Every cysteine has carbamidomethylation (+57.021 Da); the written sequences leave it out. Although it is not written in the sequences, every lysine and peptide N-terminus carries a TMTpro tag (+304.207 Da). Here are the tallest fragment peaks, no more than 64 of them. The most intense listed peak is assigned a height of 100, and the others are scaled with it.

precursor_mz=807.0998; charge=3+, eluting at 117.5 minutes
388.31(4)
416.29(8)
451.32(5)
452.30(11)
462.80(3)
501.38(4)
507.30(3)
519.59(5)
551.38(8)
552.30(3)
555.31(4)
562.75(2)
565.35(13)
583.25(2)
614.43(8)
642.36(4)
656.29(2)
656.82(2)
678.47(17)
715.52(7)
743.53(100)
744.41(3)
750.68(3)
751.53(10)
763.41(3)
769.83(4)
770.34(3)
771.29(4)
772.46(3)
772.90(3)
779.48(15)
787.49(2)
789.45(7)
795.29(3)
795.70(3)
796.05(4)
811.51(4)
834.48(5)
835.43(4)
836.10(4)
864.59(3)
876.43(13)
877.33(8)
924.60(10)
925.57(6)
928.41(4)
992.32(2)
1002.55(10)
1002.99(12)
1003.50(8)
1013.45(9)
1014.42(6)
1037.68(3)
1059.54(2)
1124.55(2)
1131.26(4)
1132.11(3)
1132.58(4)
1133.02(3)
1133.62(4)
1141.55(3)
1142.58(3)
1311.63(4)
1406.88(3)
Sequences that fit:
- FVPYLIAGIQHGCQDIGAR, probability 99%
Modified residues: only the fixed ones
Formula: C103[13C]7H172N28[15N]2O29S
Precursor error: -1.1 ppm
Bond coverage: 10 of 18
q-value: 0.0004
Precursor neutral mass: 2418.278 Da
Residues the ladder does not order: P3-Y4, G8-I9, G12-D15, I16-R19
Ion assignments:
y4: 416.29
b1: 452.30
y9++: 507.30
b2: 551.38
b2 iso1: 552.30
y6-NH3: 642.36
y12++: 656.29
b4: 811.51
y8: 876.43
y8 iso1: 877.33
b5: 924.60
b5 iso1: 925.57
b15++: 1002.99
y9: 1013.45
y9 iso1: 1014.42
b6: 1037.68
y10-NH3: 1124.55
y10: 1141.55
y10 iso1: 1142.58
y12: 1311.63
b10: 1406.88

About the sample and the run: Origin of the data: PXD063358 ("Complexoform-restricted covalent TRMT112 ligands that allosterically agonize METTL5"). Organism: Homo sapiens. The digestion used trypsin. Peptides were fragmented with CID. The fragment scans are low resolution (about ±0.5 m/z).